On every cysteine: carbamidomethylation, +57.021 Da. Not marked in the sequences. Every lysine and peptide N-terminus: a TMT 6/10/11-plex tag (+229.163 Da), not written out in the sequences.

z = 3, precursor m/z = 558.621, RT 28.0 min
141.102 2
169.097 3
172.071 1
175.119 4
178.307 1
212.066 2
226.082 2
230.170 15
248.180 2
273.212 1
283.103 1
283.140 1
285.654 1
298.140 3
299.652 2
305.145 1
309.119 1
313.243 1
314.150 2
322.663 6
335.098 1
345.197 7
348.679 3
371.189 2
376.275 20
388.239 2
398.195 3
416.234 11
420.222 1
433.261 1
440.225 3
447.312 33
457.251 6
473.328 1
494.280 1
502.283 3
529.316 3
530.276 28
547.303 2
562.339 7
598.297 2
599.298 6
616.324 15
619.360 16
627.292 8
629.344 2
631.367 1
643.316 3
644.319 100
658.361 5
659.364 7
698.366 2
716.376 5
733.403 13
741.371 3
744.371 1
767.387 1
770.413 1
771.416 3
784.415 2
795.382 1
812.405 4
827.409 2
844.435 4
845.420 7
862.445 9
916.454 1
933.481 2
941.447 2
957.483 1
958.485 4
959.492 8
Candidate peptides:
1. DANNPAENGDAK (prob. 0.99)
Mods: only the fixed ones; Elemental formula: C63[13C]8H114N18[15N]2O26; Theoretical neutral mass: 1672.8422 Da; Share of listed intensity explained: 76%; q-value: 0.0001; Residues the ladder does not order: none
Peaks accounted for: int. PA-28 at 141.102 | int. PA at 169.097 | int. NG at 172.071 | tag ion at 230.170 | int. NPA at 283.140 | int. PAE at 298.140 | b_1 at 345.197 | y_1 at 376.275 | a_2 at 388.239 | b_2 at 416.234 | y_2 at 447.312 | a_3 at 502.283 | b_3 at 530.276 | y_3 at 562.339 | a_4 at 616.324 | y_4 at 619.360 | b_4-17 at 627.292 | b_4 at 644.319 | y_5-17 at 716.376 | y_5 at 733.403 | b_5 at 741.371 | a_6 at 784.415 | b_6-17 at 795.382 | b_6 at 812.405 | y_6-18 at 844.435 | y_6-17 at 845.420 | y_6 at 862.445 | y_7-17 at 916.454 | y_7 at 933.481 | b_7 at 941.447
Likely also present: DALEPGQR (2+, m/z 557.80): y_1 at 175.119 | y_4 at 457.251 | b_3 at 529.316 | b_4 at 658.361 | y_7 at 770.413

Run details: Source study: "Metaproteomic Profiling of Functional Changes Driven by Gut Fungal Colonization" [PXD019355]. Source organism: Mus musculus. Experimental condition: material: jejunal tissue. The peptides result from digestion with trypsin. Instrument: Orbitrap Fusion Lumos, HCD.